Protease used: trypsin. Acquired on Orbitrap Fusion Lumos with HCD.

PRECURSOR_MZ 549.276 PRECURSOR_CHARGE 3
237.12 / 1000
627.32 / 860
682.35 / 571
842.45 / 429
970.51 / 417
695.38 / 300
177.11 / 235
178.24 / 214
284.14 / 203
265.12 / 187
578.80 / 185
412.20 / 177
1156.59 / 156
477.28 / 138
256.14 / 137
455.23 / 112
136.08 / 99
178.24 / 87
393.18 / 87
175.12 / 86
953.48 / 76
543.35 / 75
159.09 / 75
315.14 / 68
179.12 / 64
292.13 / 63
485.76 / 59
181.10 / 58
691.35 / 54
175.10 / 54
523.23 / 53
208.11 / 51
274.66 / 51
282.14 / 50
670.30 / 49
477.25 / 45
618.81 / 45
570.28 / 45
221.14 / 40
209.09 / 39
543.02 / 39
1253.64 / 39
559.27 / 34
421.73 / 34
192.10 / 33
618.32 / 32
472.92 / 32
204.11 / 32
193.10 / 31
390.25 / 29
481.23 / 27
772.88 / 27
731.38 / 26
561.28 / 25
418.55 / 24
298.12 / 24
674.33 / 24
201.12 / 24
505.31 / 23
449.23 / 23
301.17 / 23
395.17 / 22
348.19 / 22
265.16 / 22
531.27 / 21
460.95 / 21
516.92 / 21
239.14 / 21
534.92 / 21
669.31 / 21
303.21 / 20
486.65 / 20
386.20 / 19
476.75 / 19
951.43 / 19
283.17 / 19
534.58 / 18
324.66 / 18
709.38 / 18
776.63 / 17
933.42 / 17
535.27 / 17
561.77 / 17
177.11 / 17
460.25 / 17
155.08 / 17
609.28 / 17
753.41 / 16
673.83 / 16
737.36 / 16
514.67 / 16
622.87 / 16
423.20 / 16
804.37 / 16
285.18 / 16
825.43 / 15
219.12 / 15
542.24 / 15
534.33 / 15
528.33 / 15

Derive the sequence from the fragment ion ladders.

The neutral mass of the precursor (m/z 549.276, 3+) is 1644.806 Da.

The y series goes from the C-terminus, and its starting value is water plus a proton (19.018):
y1 175.12: +156.10 = R
y2 303.21: +128.09 = K
y3 390.25: +87.04 = S
y4 477.28: +87.03 = S
y6 695.38: +218.10 = a mass that would fit A + F
y7 842.45: +147.07 = F
y8 970.51: +128.06 = Q
y9 1156.59: +186.08 = W
y10 1253.64: +97.05 = P
From the last y ion up to MH+: 392.17 = a stretch of undetermined residues

In the b series, reading runs from the N-terminus and begins at a proton (1.007):
b2 265.12: +264.11 = a mass that would fit T + Y
b3 393.18: +128.06 = Q
b 804.37: +411.19 = a stretch of undetermined residues
b 951.43: +147.06 = F

Together the steps give [264.11 Da]QPWQF[218.10 Da]SSKR, with each open stretch written as its mass.

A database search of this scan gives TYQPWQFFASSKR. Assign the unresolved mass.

Gap 264.11 -> TY (264.111)
Gap 218.10 -> FA (218.106)
The whole peptide comes to 1644.805 Da, against 1644.806 measured.

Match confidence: confident
Fragment matches:
a2: 237.12
y10²⁺: 627.32
y11-H2O²⁺: 682.35
y7: 842.45
y8: 970.51
y6: 695.38
PW internal: 284.14
b2: 265.12
y9²⁺: 578.80
QPW internal: 412.20
y9: 1156.59
y4: 477.28
PW-CO internal: 256.14
imm(Y): 136.08
b3: 393.18
y1: 175.12
y8-NH3: 953.48
imm(W): 159.09
WQ internal: 315.14
YQ internal: 292.13
y8²⁺: 485.76
y11²⁺: 691.35
y5²⁺: 274.66
y8-NH3²⁺: 477.25
y10-NH3²⁺: 618.81
y9-NH3²⁺: 570.28
y10: 1253.64
PWQF internal: 559.27
y7²⁺: 421.73
y10-H2O²⁺: 618.32
y3: 390.25
y12²⁺: 772.88
y10³⁺: 418.55
y6²⁺: 348.19
y4²⁺: 239.14
y2: 303.21
y8-H2O²⁺: 476.75
b7: 951.43
b7-H2O: 933.42
y4-NH3: 460.25
WQFF internal: 609.28
QFF internal: 423.20
b6: 804.37
y7-NH3: 825.43